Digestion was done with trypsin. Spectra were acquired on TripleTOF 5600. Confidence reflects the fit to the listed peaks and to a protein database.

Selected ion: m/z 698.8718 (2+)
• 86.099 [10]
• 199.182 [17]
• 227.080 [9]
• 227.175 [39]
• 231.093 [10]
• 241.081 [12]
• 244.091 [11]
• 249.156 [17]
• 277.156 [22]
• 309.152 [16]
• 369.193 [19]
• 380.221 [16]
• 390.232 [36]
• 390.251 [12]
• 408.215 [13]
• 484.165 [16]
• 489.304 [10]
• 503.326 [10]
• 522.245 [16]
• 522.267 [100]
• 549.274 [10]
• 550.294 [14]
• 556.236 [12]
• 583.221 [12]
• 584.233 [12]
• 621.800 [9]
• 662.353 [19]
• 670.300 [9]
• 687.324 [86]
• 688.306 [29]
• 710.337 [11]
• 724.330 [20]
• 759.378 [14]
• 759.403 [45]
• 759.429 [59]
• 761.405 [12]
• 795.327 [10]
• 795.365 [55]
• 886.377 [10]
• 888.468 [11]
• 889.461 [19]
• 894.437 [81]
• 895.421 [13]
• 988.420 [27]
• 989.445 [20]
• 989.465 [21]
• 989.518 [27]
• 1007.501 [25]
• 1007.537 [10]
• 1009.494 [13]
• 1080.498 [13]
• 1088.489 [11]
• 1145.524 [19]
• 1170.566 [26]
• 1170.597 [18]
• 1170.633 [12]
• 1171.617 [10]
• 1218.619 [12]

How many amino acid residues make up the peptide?
A total of 12 residues.

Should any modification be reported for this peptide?
No modification to report.

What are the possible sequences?
- ILYIVASDPYSR (prob. 0.99)

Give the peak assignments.
imm. L/I 86.099 | a(2) 199.182 | b(2) 227.175 | b(3) 390.232 | internal-LYIV 489.304 | b(4) 503.326 | y(4) 522.267 | y(6) 724.330 | y(7) 795.365 | y(8) 894.437 | y(9)-H2O 989.518 | y(9) 1007.501 | y(10) 1170.566